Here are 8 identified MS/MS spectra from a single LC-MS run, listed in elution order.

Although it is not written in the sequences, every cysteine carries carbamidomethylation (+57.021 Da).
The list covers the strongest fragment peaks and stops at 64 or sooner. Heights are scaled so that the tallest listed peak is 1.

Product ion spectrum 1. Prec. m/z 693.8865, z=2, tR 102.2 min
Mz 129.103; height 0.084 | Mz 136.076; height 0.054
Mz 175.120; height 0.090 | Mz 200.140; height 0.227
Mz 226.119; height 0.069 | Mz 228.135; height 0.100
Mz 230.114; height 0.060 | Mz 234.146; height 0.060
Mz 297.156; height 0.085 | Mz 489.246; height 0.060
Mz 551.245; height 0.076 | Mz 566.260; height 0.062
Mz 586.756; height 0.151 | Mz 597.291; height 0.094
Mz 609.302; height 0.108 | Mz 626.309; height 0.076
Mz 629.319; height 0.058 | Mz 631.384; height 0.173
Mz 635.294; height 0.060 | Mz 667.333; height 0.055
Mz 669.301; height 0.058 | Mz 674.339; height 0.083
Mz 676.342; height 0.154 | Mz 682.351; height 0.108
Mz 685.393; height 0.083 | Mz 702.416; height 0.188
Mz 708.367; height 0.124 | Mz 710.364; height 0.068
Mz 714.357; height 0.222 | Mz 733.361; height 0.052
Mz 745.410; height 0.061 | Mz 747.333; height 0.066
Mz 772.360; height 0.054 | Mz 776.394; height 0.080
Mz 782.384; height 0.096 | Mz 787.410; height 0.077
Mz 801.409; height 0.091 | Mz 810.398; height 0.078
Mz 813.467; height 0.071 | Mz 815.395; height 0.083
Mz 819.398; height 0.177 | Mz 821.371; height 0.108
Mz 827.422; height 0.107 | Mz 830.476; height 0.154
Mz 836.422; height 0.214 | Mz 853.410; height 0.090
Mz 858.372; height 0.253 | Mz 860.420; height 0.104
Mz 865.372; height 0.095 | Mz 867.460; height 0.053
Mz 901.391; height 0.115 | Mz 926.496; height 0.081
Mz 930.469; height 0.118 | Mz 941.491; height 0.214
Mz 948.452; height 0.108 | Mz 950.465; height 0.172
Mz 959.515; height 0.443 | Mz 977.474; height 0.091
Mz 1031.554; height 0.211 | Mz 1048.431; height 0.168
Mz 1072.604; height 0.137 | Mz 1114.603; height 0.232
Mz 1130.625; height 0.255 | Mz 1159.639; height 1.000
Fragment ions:
1159.639 → y11
959.515 → y9
200.140 → a2
702.416 → y7
631.384 → y6
830.476 → y8
1072.604 → y10
228.135 → b2
853.410 → b8-NH3
297.156 → b3-H2O
129.103 → y1-H2O
685.393 → y7-NH3
234.146 → y2
Putative peptide: NISLEQANALVSK
Estimated confidence: 99%
Competing matches: none
Molecular formula: C59H103N17O21; Matched intensity: 34%; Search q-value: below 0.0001

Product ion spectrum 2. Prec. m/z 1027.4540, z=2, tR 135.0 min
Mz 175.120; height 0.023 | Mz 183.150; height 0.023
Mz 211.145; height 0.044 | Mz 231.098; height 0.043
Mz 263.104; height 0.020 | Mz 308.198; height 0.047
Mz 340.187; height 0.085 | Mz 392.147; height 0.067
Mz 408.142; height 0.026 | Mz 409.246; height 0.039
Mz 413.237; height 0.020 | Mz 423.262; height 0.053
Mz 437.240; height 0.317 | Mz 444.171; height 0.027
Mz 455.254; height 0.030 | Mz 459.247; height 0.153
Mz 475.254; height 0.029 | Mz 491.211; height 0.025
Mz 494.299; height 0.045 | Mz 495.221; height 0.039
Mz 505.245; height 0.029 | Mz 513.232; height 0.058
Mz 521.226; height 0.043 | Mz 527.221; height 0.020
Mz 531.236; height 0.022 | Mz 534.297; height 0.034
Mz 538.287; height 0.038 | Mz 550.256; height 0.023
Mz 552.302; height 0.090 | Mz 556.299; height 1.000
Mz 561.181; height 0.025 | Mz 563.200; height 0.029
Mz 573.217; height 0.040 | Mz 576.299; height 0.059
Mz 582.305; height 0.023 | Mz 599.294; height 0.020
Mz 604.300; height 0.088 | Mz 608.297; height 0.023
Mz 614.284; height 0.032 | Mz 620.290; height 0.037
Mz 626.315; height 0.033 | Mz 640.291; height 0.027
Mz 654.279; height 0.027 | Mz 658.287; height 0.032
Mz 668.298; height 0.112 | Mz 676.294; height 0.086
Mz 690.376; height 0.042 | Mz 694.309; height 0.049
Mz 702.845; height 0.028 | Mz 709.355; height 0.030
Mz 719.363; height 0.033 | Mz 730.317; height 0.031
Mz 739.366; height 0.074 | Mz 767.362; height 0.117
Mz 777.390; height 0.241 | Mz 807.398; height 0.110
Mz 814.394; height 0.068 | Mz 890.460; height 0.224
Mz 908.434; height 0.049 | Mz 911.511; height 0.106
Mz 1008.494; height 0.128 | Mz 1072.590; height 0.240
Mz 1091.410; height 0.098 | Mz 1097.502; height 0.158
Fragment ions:
556.299 → y5
437.240 → internal PPLE
459.247 → y4
807.398 → b8
676.294 → b7-H2O
340.187 → internal PLE
908.434 → b9
694.309 → b7
308.198 → internal PPL
231.098 → y2-H2O
538.287 → y5-H2O
Putative peptide: LYSGDGTLTGGDDDMPPLET
Estimated confidence: 90%
Competing matches: none
Molecular formula: C86H132N20O36S; Matched intensity: 39%; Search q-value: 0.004

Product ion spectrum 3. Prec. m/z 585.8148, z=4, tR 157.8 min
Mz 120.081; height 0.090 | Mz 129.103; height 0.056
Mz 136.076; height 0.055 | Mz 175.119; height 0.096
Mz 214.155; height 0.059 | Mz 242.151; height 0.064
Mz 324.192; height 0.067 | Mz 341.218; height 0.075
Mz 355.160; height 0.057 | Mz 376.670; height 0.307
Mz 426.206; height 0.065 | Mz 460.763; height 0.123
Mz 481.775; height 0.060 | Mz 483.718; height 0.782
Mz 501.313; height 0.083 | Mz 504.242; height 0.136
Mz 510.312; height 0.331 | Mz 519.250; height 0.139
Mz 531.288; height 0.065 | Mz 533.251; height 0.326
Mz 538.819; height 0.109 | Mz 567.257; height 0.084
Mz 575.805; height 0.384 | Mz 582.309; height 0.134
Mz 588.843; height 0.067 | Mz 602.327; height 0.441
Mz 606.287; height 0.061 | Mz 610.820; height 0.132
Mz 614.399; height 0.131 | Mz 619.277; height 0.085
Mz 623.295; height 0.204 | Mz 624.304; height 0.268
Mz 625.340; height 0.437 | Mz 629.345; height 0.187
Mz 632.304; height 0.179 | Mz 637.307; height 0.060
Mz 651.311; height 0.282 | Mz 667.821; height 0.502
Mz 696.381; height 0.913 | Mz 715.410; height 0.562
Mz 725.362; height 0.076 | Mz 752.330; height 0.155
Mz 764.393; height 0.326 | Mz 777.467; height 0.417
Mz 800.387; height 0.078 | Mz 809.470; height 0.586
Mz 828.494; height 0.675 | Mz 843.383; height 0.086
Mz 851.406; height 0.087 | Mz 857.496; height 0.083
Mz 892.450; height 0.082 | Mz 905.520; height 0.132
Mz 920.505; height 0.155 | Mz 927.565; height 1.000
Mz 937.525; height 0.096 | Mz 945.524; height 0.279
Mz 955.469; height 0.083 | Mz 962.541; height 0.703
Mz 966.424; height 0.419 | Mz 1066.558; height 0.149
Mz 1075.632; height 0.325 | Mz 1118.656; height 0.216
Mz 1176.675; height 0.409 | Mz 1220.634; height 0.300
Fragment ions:
483.718 → b8^2+
962.541 → y8
966.424 → b8
777.467 → y6
1176.675 → y10
533.251 → b9^2+
1075.632 → y9
376.670 → b6^2+
945.524 → y8-NH3
624.304 → b11-H2O^2+
752.330 → b6
905.520 → y7
614.399 → y5
851.406 → b7
501.313 → y4
588.843 → y10^2+
426.206 → b7^2+
481.775 → y8^2+
637.307 → b5
129.103 → y1-H2O
136.076 → imm Y
Putative peptide: DLRDHDVDVVTLGQYLRPTK
Estimated confidence: 99%
Competing matches: none
Molecular formula: C102H166N30O33; Matched intensity: 34%; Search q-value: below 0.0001
Probable second peptide in the scan: THKPLLTEVVGPEQIADVVHR [z=4] - y1 175.119, y4 510.312, y5 625.340, y6 696.381, y8 937.525, y9 1066.558, b10 1118.656, y11 1220.634

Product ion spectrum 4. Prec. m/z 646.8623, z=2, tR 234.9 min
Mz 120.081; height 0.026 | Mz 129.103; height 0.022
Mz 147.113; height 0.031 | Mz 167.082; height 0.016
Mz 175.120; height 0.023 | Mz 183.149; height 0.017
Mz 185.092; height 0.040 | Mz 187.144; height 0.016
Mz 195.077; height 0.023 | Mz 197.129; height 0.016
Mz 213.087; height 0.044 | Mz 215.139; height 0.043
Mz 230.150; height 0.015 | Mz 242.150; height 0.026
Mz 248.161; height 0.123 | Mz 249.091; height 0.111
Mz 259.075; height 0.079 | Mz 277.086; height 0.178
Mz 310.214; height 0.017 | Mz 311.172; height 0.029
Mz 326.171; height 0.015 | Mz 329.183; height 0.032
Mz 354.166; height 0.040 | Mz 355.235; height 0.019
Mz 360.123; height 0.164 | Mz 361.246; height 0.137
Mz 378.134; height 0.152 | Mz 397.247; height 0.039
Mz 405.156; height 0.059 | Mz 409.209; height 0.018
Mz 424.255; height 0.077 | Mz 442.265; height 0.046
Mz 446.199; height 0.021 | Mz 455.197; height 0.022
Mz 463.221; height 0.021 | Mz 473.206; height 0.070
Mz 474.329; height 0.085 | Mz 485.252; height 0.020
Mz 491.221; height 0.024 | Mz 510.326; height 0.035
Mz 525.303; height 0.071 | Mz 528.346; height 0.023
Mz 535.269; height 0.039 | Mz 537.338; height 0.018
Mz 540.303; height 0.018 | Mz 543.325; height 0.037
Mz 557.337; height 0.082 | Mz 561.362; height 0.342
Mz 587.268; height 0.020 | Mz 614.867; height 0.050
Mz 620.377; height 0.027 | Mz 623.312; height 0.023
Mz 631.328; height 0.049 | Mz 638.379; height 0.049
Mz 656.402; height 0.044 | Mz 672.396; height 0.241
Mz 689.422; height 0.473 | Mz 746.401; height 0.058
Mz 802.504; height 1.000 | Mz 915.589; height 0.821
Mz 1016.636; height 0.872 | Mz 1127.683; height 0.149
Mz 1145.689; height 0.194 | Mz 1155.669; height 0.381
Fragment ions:
802.504 → y7
1016.636 → y9
915.589 → y8
689.422 → y6
561.362 → y5
672.396 → y6-NH3
1145.689 → y10
277.086 → b2
360.123 → b3-H2O
378.134 → b3
361.246 → y3
248.161 → y2
249.091 → a2
474.329 → y4
259.075 → b2-H2O
473.206 → b4-H2O
442.265 → internal LLQS
213.087 → b2-CH4SO
215.139 → internal TL
329.183 → internal LQS
147.113 → y1
311.172 → internal LQS-H2O
242.150 → internal LQ
491.221 → b4
129.103 → y1-H2O
463.221 → a4
355.235 → internal LLQ
540.303 → b5-CH4SO
197.129 → internal TL-H2O
187.144 → internal TL-CO
230.150 → y2-H2O
Putative peptide: M(+15.99)ETLLQSLLTK
Estimated confidence: 99%
Competing matches: none
Molecular formula: C56H101N13O19S; Matched intensity: 77%; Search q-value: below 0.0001

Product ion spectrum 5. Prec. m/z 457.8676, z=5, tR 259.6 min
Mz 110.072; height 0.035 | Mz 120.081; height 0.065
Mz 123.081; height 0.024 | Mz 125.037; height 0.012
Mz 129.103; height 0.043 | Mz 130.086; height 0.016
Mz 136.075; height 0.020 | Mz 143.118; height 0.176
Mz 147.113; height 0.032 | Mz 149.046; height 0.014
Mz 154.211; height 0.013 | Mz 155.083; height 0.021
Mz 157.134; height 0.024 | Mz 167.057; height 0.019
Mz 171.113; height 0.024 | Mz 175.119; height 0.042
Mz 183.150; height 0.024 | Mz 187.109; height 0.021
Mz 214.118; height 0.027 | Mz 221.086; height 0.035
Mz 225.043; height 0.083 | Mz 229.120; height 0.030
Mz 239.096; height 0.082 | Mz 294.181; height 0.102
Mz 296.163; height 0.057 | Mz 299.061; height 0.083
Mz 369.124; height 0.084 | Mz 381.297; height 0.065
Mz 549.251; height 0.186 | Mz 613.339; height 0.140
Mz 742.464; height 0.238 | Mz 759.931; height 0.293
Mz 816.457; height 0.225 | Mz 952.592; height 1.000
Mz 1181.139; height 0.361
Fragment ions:
952.592 → y8
759.931 → y13^2+
742.464 → y6
816.457 → y14^2+
143.118 → a2
294.181 → y2
120.081 → imm F
129.103 → y1-H2O
110.072 → imm H
147.113 → y1
229.120 → internal LD
171.113 → b2
130.086 → y1-NH3
Putative peptide: GLEALGILDDAKHPLVVHLFK
Estimated confidence: 90%
Competing matches: none
Molecular formula: C107H173N27O28; Matched intensity: 61%; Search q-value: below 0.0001

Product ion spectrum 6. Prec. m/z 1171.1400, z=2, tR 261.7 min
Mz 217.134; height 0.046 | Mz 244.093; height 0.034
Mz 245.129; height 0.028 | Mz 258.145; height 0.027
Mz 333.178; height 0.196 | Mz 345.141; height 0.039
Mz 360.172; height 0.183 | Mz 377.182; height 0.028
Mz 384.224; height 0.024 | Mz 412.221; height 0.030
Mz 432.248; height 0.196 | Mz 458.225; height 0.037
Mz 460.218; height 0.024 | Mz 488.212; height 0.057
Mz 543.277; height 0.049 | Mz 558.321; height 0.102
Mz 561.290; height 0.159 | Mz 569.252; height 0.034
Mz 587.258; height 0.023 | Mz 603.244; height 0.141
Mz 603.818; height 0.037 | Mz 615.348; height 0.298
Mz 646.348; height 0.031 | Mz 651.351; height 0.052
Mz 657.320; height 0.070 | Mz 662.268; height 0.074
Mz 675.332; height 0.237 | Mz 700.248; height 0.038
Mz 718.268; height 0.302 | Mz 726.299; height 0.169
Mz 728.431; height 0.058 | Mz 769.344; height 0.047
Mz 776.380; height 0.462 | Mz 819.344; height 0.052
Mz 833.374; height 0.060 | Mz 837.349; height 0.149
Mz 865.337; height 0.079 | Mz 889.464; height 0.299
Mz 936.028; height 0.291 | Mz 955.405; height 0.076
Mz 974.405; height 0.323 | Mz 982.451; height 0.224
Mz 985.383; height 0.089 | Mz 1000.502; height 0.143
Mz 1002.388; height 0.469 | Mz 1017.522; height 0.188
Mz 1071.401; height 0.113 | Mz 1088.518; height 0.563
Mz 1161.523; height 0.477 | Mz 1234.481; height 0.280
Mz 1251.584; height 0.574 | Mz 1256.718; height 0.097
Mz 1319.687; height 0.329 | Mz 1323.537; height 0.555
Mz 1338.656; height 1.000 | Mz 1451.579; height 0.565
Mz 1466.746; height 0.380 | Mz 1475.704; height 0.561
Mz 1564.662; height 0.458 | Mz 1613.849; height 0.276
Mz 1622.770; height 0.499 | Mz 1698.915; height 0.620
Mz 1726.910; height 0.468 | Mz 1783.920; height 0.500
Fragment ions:
1698.915 → a16
1783.920 → b17
1726.910 → b16
1466.746 → b14
1319.687 → b13
615.348 → y7
936.028 → y18^2+
1613.849 → b15
558.321 → y6
728.431 → y8
651.351 → b13-H2O^2+
603.818 → b12^2+
Putative peptide: AGLNDPNRPIASLFFLGPTGVGK
Estimated confidence: 90%
Competing matches: none
Molecular formula: C107H169N29O30; Matched intensity: 24%; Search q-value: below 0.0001

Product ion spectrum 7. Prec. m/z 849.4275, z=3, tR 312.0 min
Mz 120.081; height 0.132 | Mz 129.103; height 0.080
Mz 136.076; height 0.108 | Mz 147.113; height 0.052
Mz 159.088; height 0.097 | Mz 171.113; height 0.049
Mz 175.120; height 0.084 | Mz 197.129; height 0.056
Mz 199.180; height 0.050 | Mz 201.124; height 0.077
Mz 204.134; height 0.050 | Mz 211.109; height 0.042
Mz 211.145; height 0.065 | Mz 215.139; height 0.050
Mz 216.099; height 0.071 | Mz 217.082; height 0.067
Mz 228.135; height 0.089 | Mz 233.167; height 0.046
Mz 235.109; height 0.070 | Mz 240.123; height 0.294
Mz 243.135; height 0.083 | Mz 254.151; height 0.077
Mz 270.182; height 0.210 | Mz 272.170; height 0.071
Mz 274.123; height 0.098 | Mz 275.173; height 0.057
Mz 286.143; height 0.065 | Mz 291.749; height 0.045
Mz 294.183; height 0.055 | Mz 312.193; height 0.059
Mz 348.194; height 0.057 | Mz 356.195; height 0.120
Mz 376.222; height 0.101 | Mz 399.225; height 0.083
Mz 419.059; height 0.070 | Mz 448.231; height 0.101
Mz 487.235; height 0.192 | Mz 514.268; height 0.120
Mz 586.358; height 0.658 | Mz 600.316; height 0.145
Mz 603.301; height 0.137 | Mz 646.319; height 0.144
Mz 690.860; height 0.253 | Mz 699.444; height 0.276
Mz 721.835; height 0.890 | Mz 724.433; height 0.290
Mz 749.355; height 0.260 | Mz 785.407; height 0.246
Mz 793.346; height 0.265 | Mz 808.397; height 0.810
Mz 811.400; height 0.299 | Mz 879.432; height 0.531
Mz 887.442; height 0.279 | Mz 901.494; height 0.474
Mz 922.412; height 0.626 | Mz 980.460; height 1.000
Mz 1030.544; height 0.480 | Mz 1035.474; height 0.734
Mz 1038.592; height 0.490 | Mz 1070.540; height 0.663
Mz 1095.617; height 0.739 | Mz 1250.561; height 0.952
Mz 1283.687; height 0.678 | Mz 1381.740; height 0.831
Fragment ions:
1250.561 → y11
1035.474 → y9
1070.540 → b10
922.412 → y8
793.346 → y7
785.407 → b7
487.235 → b4
600.316 → b5
646.319 → y6
356.195 → b3
514.268 → y5-NH3
228.135 → b2
399.225 → internal IDGL
129.103 → y1-H2O
286.143 → internal IDG
275.173 → y3
147.113 → y1
204.134 → y2
211.109 → b2-NH3
Putative peptide: VQQMIGQIDGLISQLEM(+15.99)DQQAGK
Estimated confidence: 99%
Competing matches: none
Molecular formula: C106H180N30O38S2; Matched intensity: 29%; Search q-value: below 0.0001
Probable second peptide in the scan: DEVSNTEWSLELLESDLPLTQK [z=3] - y3 376.222, y5 586.358, y6 699.444, y9 1030.544

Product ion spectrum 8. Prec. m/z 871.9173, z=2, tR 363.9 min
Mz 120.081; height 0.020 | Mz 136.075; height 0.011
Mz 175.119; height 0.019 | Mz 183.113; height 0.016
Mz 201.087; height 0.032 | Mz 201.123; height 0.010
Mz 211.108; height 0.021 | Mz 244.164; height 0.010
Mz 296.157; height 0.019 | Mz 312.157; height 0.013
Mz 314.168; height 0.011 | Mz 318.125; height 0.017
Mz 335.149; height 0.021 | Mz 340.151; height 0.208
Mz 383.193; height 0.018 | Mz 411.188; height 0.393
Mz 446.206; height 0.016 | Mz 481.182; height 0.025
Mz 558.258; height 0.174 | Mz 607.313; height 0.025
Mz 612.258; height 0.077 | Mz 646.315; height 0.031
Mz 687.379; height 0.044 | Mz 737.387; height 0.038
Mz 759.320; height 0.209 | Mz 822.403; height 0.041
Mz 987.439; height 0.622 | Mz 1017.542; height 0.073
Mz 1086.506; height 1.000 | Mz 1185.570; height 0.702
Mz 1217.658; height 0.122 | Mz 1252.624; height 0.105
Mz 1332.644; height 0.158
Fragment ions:
1086.506 → y8
1185.570 → y9
987.439 → y7
411.188 → b4
759.320 → y5
340.151 → b3
558.258 → b5
1332.644 → y10
612.258 → y4
201.087 → internal EA
481.182 → y3-NH3
335.149 → y2
211.108 → b2
120.081 → imm F
175.119 → y1
383.193 → a4
318.125 → y2-NH3
183.113 → a2
312.157 → a3
136.075 → imm Y
Putative peptide: (-17.03)-QVEAFVVDLFNYCR
Estimated confidence: 99%
Competing matches: none
Molecular formula: C80H115N19O23S; Matched intensity: 87%; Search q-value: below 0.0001

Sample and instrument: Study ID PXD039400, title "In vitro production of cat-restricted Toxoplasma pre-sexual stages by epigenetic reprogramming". The study covers Homo sapiens and Toxoplasma gondii RH. Infected human fibroblasts were lysed in cell lysis buffer. Proteins were stacked on a NuPAGE gel and digested in-gel with trypsin. NanoLC-MS/MS used a 200 cm µPAC column, a 360-min gradient and a Q Exactive HF. Experimental condition: strain: RH AP2XII-1 mAID / AP2XI-2 mAID; material: infected human foreskin fibroblast cells; genotype: AP2XII-1 and AP2XI-2 conditional double knockdown (auxin-inducible degron); treatment: indole-3-acetic acid (AP2 depletion); time: 48 h; medium: DMEM with 10% fetal bovine serum. Proteins were subjected to digestion with trypsin. Note that the instrument was Q Exactive HF.